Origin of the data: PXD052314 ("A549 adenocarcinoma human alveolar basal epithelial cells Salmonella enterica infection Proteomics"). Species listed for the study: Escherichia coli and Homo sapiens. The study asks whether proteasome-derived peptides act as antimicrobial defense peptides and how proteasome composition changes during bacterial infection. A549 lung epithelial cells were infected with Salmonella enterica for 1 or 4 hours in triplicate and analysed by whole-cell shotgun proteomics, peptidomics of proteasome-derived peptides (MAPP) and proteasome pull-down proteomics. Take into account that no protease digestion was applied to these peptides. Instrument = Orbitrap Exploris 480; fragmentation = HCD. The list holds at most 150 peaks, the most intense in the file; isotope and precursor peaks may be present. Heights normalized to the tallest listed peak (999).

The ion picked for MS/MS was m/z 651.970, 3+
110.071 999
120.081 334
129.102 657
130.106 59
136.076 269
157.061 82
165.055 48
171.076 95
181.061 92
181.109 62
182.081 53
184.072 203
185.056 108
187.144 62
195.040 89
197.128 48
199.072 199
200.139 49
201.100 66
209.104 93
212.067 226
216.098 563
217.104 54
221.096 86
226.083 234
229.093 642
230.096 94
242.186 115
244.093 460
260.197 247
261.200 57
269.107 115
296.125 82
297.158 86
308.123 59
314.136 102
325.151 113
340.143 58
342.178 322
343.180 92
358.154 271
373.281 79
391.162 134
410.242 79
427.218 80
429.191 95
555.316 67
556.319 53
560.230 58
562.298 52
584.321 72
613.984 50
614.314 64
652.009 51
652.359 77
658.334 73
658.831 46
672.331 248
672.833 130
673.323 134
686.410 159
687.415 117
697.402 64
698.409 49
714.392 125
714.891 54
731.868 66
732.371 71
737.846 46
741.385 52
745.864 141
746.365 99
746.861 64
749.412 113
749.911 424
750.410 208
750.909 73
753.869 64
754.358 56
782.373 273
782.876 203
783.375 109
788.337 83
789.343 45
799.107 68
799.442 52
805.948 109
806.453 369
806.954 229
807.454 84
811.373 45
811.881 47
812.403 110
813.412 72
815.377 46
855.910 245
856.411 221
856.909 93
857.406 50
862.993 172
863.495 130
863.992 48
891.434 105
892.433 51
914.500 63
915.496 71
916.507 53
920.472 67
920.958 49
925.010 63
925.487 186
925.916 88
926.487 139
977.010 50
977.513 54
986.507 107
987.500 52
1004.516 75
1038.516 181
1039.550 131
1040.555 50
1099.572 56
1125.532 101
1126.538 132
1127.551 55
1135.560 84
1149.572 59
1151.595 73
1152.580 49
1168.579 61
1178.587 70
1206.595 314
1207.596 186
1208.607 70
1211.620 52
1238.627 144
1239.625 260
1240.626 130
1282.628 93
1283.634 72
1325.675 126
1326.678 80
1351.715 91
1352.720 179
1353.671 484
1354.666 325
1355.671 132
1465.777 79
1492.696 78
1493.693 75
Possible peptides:
  NEFGYSNRVVDLMAHMA [99%]
Chemical formula: C84H128N24O26S2
Monoisotopic mass: 1952.8873 Da
Matched intensity: 29%
Cleavages seen: 10 of 16
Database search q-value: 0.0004
Fragment annotation:
y_2 +MA: 221.096
y_3 +H: 358.154
y_4 +A: 429.191
y_5 +M: 560.230
y_6 +L: 673.323
y_7 +D: 788.337
y_12^2: 672.331
y_13^2 +Y: 753.869
y_14^2 +G: 782.373
y_15^2 +F: 855.910
b_2 +NE: 244.093
b_3 +F: 391.162
y_3-H2O: 340.143
b_2-H2O: 226.083
b_13-H2O^2: 754.358
a_2: 216.098
internal-GYS: 308.123
immonium H: 110.071
immonium F: 120.081
immonium Y: 136.076
a_2 13C: 217.104
y_12^2 13C: 672.833
y_14^2 13C: 782.876
y_14^2 13C2: 783.375
y_7 13C: 789.343
y_15^2 13C: 856.411
y_15^2 13C2: 856.909
y_15^2 13C3: 857.406
Probable second peptide in the scan: NNLLAGLRGEPMPSELKL, charge 3, m/z 651.36; its peaks: b_2 229.093, y_2 260.197, b_3 342.178, y_3 373.281, y_6 686.410, y_8 914.500